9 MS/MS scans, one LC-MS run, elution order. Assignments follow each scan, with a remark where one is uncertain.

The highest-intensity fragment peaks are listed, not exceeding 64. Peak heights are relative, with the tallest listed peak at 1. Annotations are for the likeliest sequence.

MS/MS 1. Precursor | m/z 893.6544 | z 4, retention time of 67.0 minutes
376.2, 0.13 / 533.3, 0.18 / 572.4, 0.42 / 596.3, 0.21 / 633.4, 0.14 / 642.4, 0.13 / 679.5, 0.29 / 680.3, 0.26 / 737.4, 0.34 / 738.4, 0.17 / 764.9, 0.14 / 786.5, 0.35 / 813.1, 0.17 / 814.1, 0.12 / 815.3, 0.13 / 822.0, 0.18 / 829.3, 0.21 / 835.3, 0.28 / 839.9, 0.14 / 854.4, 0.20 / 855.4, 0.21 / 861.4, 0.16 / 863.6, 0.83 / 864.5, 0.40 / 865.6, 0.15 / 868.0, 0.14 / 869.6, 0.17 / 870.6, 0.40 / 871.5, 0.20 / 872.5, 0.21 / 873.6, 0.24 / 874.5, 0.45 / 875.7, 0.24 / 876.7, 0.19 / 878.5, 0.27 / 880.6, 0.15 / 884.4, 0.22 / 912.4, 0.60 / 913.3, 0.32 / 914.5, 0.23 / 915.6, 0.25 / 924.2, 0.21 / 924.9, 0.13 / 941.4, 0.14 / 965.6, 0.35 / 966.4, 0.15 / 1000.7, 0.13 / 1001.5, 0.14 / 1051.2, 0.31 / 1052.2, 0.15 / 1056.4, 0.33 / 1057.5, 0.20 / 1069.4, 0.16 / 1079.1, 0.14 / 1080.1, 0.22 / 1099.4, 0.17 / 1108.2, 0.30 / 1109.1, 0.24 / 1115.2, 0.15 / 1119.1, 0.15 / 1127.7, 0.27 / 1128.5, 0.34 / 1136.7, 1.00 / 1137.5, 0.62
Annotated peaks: {"y_4": 376.2, "y_6 +GY": 596.3, "y_9 +GSD": 855.4, "y_10 +G": 912.4, "y_16++": 786.5, "y_18++ +PG": 863.6, "y_20++ +FG": 965.6, "y_22++ +GN": 1051.2, "y_24++ +GG": 1108.2, "y_25++ +G": 1136.7, "b_3 +[+304.2071]-GGN": 533.3, "b_5 +FG": 737.4, "b_6 +F": 884.4, "b_7 +G": 941.4, "b_8 +D": 1056.4, "b_19++": 1000.7, "b_5 isotope": 738.4, "y_10 isotope": 913.3, "b_8 isotope": 1057.5}
Sequence: [+304.2071]-GGNFGFGDSRGGGGNFGPGPGSN[+0.9840]FRGGSDGYGSGR at M+1 (prob. 55%); or [+304.2071]-GGNFGFGDSRGGGGN[+0.9840]FGPGPGSNFRGGSDGYGSGR at M+1 (prob. 35%); or something unlisted (prob. 10%)
Protein match: Heterogeneous nuclear ribonucleoproteins A2/B1 (HNRNPA2B1, P22626)

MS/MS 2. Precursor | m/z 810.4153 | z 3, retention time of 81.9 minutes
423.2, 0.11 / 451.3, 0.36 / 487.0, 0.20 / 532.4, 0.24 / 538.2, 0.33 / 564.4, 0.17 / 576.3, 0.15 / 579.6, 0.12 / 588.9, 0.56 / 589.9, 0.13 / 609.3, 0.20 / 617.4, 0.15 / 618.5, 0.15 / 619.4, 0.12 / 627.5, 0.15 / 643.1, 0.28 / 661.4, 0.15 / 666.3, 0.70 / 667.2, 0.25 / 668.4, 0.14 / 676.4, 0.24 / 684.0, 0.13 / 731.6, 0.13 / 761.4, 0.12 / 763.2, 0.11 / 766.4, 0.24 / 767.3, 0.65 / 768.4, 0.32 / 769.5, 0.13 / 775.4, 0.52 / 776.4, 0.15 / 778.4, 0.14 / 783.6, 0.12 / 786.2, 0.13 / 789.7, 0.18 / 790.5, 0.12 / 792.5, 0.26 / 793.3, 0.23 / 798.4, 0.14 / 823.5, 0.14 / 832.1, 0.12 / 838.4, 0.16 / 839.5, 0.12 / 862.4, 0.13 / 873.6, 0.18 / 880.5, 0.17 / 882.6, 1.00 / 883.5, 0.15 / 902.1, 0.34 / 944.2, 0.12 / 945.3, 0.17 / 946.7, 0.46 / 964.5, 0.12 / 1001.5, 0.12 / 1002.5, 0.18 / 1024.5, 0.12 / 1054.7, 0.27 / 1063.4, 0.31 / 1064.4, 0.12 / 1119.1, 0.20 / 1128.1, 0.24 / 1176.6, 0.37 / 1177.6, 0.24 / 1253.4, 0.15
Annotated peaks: {"y_3 +TFR": 423.2, "y_4 +D": 538.2, "y_5 +A": 609.3, "y_6 +G": 666.3, "y_7 +T": 767.3, "y_8 +L": 880.5, "y_10 +GS": 1024.5, "y_13 +GGD": 1253.4, "y_13++": 627.5, "y_14++ +I": 684.0, "b_3 +[+304.2071]-GIT": 576.3, "b_6 +N[+0.9840]LC[+57.0215]": 964.5, "b_7 +V": 1063.4, "b_8 +I": 1176.6, "b_13++": 775.4, "b_14++ +L": 832.1, "b_15++ +T": 882.6, "b_17++ +GA": 946.7, "b_19++ +DT": 1054.7, "b_20++ +F": 1128.1, "y_8-H2O": 862.4, "b_13-H2O++": 766.4, "b_15-H2O++": 873.6, "b_16-H2O++": 902.1, "b_20-H2O++": 1119.1, "y_6 isotope": 667.2, "y_7 isotope": 768.4, "b_7 isotope": 1064.4, "b_8 isotope": 1177.6}
Sequence: [+304.2071]-GITN[+0.9840]LC[+57.0215]VIGGDGSLTGADTFR (prob. 95%)
Chemical formula: C97[13C]7H170N26[15N]2O36S | Calculated monoisotopic mass: 2428.2229 Da | Error: +0.5 ppm | Bond coverage: 13 of 20 | Protein match: ATP-dependent 6-phosphofructokinase, muscle type (PFKM, P08237)

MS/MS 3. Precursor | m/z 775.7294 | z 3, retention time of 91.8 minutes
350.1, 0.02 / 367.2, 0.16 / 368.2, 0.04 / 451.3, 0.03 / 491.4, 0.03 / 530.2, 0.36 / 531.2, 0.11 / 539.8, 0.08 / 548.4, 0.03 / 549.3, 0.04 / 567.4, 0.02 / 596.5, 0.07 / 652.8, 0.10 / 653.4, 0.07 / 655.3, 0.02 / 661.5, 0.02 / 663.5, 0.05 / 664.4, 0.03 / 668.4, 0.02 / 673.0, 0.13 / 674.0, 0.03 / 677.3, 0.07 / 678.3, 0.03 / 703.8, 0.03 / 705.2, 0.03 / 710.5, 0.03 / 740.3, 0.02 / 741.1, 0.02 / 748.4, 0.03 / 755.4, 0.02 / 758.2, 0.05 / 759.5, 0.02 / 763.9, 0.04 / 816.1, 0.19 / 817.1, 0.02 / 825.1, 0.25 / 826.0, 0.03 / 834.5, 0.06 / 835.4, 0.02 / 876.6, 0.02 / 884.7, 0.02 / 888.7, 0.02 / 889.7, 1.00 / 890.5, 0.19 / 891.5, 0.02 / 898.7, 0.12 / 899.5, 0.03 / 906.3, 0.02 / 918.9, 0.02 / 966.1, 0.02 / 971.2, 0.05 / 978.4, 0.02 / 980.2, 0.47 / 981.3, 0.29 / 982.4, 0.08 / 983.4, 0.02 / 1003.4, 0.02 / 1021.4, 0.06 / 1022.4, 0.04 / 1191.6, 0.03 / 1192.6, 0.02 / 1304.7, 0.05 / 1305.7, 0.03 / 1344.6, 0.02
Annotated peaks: {"y_3 +PNH": 367.2, "y_4 +Y": 530.2, "y_5 +F": 677.3, "y_8 +DQT": 1021.4, "y_11 +PLI": 1344.6, "y_11++": 673.0, "b_5": 834.5, "b_8 +FPL": 1191.6, "b_8++": 596.5, "b_9 +I": 1304.7, "b_9++": 652.8, "b_10++ +D": 710.5, "b_12++ +QT": 825.1, "b_13++ +F": 898.7, "b_14++ +Y": 980.2, "y_8-H2O": 1003.4, "b_12-H2O++": 816.1, "b_13-H2O++": 889.7, "a_3": 548.4, "y_3 isotope": 368.2, "y_4 isotope": 531.2, "y_5 isotope": 678.3, "b_5 isotope": 835.4, "y_8 isotope": 1022.4, "b_8 isotope": 1192.6, "b_9 isotope": 1305.7}
Sequence: [+304.2071]-LGTEEFPLIDQTFYPNH (prob. 99%)
Chemical formula: C102[13C]7H158N22[15N]2O32 | Calculated monoisotopic mass: 2324.1650 Da | Error: +0.6 ppm | Bond coverage: 8 of 16 | Protein match: Synapsin-1 (SYN1, P17600)

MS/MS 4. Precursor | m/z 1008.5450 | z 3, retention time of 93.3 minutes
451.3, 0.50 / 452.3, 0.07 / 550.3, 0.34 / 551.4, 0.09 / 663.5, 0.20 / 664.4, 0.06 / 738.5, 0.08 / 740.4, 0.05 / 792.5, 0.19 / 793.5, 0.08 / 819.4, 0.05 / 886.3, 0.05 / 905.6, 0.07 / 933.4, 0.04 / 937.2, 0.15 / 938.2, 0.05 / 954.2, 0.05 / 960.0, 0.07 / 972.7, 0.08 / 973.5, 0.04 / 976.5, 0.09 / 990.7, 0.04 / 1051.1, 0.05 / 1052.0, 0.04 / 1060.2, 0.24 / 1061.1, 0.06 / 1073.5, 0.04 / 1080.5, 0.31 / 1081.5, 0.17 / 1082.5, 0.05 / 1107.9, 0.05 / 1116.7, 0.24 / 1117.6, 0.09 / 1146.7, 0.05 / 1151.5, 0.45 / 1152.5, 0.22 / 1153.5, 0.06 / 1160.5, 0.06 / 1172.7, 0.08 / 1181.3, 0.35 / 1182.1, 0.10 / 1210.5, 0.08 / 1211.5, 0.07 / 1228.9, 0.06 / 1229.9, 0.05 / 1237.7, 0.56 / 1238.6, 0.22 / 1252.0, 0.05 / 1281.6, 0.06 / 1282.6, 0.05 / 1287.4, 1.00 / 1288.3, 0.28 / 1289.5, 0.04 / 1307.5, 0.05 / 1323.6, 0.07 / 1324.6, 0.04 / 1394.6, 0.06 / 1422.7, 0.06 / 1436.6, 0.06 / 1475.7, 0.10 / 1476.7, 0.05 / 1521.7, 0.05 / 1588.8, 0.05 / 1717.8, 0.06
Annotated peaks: {"y_1 +K[+304.2071]": 451.3, "y_2 +V": 550.3, "y_3 +L": 663.5, "y_4 +E": 792.5, "y_5 +L": 905.6, "y_6 +A": 976.5, "y_14++": 937.2, "y_15++ +A": 972.7, "b_5": 819.4, "b_7 +GG": 933.4, "b_8 +F": 1080.5, "b_9 +A": 1151.5, "b_12 +PNI": 1475.7, "b_12++": 738.5, "b_13 +L": 1588.8, "b_14 +E": 1717.8, "b_16++ +NS": 960.0, "b_18++ +EA": 1060.2, "b_19++ +L": 1116.7, "b_20++ +E": 1181.3, "b_21++ +L": 1237.7, "b_22++ +V": 1287.4, "b_18-H2O++": 1051.1, "y_1 isotope": 452.3, "y_2 isotope": 551.4, "y_3 isotope": 664.4, "y_4 isotope": 793.5, "b_8 isotope": 1081.5, "b_9 isotope": 1152.5, "b_12 isotope": 1476.7}
Sequence: [+304.2071]-NVGDEGGFAPNILENSEALELVK[+304.2071] (prob. 99%)
Chemical formula: C121[13C]14H217N29[15N]4O44 | Calculated monoisotopic mass: 3022.6108 Da | Error: +0.8 ppm | Bond coverage: 14 of 22 | Protein match: Gamma-enolase (ENO2, P09104)

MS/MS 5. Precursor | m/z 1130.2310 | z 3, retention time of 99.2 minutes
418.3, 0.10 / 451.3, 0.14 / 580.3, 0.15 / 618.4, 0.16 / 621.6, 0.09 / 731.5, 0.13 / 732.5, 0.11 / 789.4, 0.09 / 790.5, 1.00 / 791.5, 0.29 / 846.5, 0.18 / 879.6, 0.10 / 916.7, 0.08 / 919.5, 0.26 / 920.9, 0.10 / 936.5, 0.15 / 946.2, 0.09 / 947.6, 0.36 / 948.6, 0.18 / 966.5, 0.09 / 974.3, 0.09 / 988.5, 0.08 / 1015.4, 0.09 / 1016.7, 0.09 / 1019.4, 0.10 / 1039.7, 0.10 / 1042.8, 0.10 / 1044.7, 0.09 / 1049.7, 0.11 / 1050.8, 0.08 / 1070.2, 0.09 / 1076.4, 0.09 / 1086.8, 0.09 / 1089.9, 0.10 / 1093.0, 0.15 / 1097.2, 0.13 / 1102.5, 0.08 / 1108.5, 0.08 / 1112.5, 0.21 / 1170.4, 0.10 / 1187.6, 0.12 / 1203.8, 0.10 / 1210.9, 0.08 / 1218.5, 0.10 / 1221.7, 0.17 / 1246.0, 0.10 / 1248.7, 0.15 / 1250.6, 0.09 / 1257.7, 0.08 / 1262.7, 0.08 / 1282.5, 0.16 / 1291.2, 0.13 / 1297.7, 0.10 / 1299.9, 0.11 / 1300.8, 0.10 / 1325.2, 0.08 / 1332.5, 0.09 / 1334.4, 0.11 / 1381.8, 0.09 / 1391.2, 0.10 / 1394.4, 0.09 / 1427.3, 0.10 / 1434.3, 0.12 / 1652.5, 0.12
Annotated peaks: {"y_1 +K[+304.2071]": 451.3, "y_2 +E": 580.3, "y_4 +PI": 790.5, "y_5 +E": 919.5, "y_12++": 920.9, "y_18++": 1221.7, "b_1 +[+304.2071]-L": 418.3, "b_3 +TV": 618.4, "b_4 +I": 731.5, "b_5 +D": 846.5, "b_6 +T": 947.6, "b_7 +P": 1044.7, "b_9 +GF": 1248.7, "b_14-H2O++": 879.6, "b_15-H2O++": 936.5, "b_20-H2O++": 1291.2, "y_4 isotope": 791.5, "b_6 isotope": 948.6}
Sequence: [+304.2071]-LTVIDTPGFGDQINNENC[+47.9847]WEPIEK[+304.2071] (prob. 80%); or something unlisted (prob. 20%)

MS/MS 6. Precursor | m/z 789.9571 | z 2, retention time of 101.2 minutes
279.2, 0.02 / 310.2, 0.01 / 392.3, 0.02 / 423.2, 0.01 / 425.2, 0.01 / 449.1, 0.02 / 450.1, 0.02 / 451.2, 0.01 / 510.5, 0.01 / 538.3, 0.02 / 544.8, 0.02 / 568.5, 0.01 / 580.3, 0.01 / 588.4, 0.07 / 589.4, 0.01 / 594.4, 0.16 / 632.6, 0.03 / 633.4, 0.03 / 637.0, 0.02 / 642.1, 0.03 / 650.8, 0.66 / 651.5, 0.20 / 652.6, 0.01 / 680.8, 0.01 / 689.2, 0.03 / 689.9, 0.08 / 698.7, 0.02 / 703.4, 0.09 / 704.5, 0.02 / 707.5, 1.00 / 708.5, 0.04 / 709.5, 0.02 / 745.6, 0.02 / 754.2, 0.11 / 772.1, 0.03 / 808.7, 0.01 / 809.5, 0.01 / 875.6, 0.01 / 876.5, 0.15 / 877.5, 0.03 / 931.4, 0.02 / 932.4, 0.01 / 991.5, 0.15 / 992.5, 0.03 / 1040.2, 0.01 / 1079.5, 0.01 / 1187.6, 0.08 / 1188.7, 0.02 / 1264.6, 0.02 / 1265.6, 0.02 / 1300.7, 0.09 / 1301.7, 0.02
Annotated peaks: {"y_2 +LF": 279.2, "y_5 +PVI": 588.4, "y_6 +D": 703.4, "b_6": 876.5, "b_7 +D": 991.5, "b_10 +PVI": 1300.7, "y_11 or b_9": 1187.6, "y_5 isotope": 589.4, "y_6 isotope": 704.5, "b_6 isotope": 877.5, "b_7 isotope": 992.5, "b_10 isotope": 1301.7}
Sequence: [+304.2071]-SVGNTIDPVILF (prob. 85%); or something unlisted (prob. 15%)
Chemical formula: C67[13C]7H120N14[15N]2O21 | Calculated monoisotopic mass: 1577.8989 Da | Error: +0.4 ppm | Bond coverage: 3 of 11 | Protein match: Microtubule-associated protein 1B (MAP1B, P46821)

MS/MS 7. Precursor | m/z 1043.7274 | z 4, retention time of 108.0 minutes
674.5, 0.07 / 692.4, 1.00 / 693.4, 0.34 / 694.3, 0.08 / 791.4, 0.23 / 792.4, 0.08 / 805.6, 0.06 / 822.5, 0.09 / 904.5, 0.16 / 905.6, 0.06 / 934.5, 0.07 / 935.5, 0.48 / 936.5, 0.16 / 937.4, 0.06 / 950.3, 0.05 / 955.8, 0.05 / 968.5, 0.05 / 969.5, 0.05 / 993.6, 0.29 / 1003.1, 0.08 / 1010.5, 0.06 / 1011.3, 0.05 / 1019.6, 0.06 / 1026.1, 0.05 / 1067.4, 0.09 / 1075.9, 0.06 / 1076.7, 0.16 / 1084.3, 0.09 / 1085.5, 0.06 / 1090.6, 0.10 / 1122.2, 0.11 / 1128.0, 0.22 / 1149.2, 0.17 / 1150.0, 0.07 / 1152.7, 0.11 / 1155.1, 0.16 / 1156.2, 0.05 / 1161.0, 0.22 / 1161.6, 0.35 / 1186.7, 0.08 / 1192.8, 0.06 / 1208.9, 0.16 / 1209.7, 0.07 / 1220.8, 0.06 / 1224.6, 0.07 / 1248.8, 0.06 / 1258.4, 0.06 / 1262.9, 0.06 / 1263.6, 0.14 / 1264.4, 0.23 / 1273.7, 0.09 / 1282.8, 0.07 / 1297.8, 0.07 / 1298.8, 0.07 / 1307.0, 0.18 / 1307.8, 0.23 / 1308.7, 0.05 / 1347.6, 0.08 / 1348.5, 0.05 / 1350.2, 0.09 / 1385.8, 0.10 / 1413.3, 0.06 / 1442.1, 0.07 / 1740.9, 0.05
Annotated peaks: {"y_6": 692.4, "y_7 +V": 791.4, "y_8 +L": 904.5, "y_21++": 1152.7, "y_23++ +GS": 1224.6, "y_26++ +N[+0.9840]FD": 1413.3, "b_4": 822.5, "b_5 +L": 935.5, "b_7 +PE": 1161.6, "b_8 +W": 1347.6, "y_7 isotope": 792.4, "y_8 isotope": 905.6, "b_5 isotope": 936.5, "b_8 isotope": 1348.5}
Sequence: [+304.2071]-C[+57.0215]VEELPEWN[+0.9840]FDGSSTLQSEGSNSDMYLVPAAMFR (prob. 20%); or [+304.2071]-C[+57.0215]VEELPEWNFDGSSTLQSEGSN[+0.9840]SDMYLVPAAMFR (prob. 15%); or something unlisted (prob. 65%)
The fragments leave the site open.

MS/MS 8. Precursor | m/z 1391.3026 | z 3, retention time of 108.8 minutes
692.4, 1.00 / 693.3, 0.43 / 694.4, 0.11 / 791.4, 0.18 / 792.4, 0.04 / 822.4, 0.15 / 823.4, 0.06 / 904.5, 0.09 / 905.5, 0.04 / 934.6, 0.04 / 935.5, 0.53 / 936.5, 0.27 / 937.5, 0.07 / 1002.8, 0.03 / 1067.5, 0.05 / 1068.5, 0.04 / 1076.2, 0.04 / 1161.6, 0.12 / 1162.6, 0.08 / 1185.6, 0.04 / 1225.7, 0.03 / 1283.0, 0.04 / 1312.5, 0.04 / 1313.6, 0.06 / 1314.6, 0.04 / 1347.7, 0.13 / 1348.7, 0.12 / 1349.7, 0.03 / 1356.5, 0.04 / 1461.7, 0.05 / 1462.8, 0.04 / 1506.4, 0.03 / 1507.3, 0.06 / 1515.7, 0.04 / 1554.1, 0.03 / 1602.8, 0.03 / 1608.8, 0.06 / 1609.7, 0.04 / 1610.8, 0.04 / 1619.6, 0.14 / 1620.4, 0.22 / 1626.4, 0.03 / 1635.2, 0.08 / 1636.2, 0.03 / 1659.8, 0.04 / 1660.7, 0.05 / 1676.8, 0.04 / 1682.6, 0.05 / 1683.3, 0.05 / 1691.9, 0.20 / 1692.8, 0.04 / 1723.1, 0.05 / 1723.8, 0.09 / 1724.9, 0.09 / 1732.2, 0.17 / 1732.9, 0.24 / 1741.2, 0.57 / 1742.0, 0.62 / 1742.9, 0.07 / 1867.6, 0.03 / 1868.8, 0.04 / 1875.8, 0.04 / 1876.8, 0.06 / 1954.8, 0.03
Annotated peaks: {"y_6": 692.4, "y_7 +V": 791.4, "y_8 +L": 904.5, "y_9 +Y": 1067.5, "y_11 +DM": 1313.6, "y_13 +N[+0.9840]S": 1515.7, "y_14 +S": 1602.8, "y_15 +G": 1659.8, "y_17 +SE": 1875.8, "y_27++": 1506.4, "y_29++ +PE": 1619.6, "b_4": 822.4, "b_5 +L": 935.5, "b_7 +PE": 1161.6, "b_8 +W": 1347.7, "b_9 +N": 1461.7, "b_10 +F": 1608.8, "b_11 +D": 1723.8, "b_14 +GSS": 1954.8, "b_28++": 1741.2, "y_7 isotope": 792.4, "b_4 isotope": 823.4, "y_8 isotope": 905.5, "b_5 isotope": 936.5, "y_9 isotope": 1068.5, "b_7 isotope": 1162.6, "y_11 isotope": 1314.6, "b_8 isotope": 1348.7, "b_9 isotope": 1462.8, "b_10 isotope": 1609.7, "y_15 isotope": 1660.7, "b_11 isotope": 1724.9, "y_17 isotope": 1876.8}
Sequence: [+304.2071]-C[+57.0215]VEELPEWNFDGSSTLQSEGSN[+0.9840]SDMYLVPAAMFR (prob. 85%); or something unlisted (prob. 15%)
Chemical formula: C175[13C]7H272N42[15N]2O62S3 | Calculated monoisotopic mass: 4170.8821 Da | Error: +0.9 ppm | Bond coverage: 17 of 33 | Protein match: Glutamine synthetase (GLUL, P15104)

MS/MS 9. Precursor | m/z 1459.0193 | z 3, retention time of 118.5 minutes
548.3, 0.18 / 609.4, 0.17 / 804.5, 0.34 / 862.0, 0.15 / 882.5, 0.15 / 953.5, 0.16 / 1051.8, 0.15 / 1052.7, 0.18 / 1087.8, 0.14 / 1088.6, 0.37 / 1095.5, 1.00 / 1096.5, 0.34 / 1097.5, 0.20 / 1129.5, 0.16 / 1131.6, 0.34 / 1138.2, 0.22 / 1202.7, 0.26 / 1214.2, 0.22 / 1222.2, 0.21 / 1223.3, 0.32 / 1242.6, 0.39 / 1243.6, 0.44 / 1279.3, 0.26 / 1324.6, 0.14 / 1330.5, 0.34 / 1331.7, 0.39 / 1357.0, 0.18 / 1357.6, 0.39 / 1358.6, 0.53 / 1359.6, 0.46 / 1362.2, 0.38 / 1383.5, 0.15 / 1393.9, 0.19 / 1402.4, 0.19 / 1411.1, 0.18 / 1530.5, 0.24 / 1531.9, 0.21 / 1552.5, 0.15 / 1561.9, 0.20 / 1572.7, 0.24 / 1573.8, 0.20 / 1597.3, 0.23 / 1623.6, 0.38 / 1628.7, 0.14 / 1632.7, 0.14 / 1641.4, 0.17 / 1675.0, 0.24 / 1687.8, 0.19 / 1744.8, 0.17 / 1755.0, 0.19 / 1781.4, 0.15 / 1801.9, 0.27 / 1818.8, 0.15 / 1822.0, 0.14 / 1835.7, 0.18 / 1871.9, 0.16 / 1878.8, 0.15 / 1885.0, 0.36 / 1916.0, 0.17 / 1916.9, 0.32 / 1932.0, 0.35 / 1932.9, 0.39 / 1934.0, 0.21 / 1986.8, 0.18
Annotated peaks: {"y_5": 609.4, "y_9": 1095.5, "y_9++": 548.3, "y_10 +F": 1242.6, "y_11 +D": 1357.6, "y_14 +GTI": 1628.7, "y_17 +DGN[+0.9840]": 1916.0, "y_18 +A": 1986.8, "y_19++ +D": 1051.8, "b_5": 804.5, "b_8 +PTE": 1131.6, "b_9 +A": 1202.7, "b_10 +E": 1331.7, "b_12 +LQ": 1572.7, "b_15 +DMI": 1932.0, "b_14-NH3": 1801.9, "b_30-H2O++": 1744.8, "y_23++ or b_21-H2O++": 1279.3, "y_25++ or b_24++": 1402.4, "y_9 isotope": 1096.5, "b_12 isotope": 1573.8, "b_15 isotope": 1932.9}
Sequence: [+304.2071]-SLGQNPTEAELQDMINEVDADGN[+0.9840]GTIDFPEFLTMMAR (prob. 60%); or [+304.2071]-SLGQNPTEAELQDMIN[+0.9840]EVDADGNGTIDFPEFLTMMAR (prob. 10%); or something unlisted (prob. 30%)
The fragments leave the site open.

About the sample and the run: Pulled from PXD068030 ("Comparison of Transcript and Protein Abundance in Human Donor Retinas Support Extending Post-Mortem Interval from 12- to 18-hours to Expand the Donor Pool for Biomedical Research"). The sample originates from Homo sapiens. Recorded for this sample: material: retina (macular punch inferior to fovea); mixed in multiplex: post-mortem interval 12 h and 18 h, 7 donors; fraction: high pH fraction 25% acetonitrile. Cleaved with trypsin. MS instrument: Orbitrap Eclipse | fragmentation: CID. Expect fragment mass errors of up to 0.5 m/z.